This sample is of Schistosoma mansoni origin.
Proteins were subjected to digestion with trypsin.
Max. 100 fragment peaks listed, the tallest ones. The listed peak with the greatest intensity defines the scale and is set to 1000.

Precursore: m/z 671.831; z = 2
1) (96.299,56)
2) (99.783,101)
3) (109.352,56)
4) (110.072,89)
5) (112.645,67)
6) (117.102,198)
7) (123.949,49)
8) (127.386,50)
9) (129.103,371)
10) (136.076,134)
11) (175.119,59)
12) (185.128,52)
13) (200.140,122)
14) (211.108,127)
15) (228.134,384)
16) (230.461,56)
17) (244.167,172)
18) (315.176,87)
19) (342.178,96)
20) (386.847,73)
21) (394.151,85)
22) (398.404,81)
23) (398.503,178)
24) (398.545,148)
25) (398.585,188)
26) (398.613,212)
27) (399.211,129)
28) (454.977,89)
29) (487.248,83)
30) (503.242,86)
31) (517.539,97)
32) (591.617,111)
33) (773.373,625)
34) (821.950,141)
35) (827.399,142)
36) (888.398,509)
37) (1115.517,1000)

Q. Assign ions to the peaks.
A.
m/z 175.119: y1 +R
m/z 399.211: y3 +HS
m/z 773.373: y6 +TC[Carbamidomethyl]L
m/z 888.398: y7 +D
m/z 1115.517: y9 +NL
m/z 228.134: b2 +VQ
m/z 342.178: b3 +N
m/z 211.108: b2-17
m/z 200.140: a2
m/z 110.072: imm H

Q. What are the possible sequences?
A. VQNLDTC[Carbamidomethyl]LHSR (confidence 0.99)

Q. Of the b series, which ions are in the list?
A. b2 and b3.

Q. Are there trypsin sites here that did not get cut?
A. The peptide contains none.

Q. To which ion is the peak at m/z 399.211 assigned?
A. Ion y3 is the peak at m/z 399.211: the last 3 residues (HSR), charge 1+.

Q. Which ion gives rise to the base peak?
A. Identity of m/z 1115.517: y9 - the last 9 residues (NLDTCLHSR), charge 1+.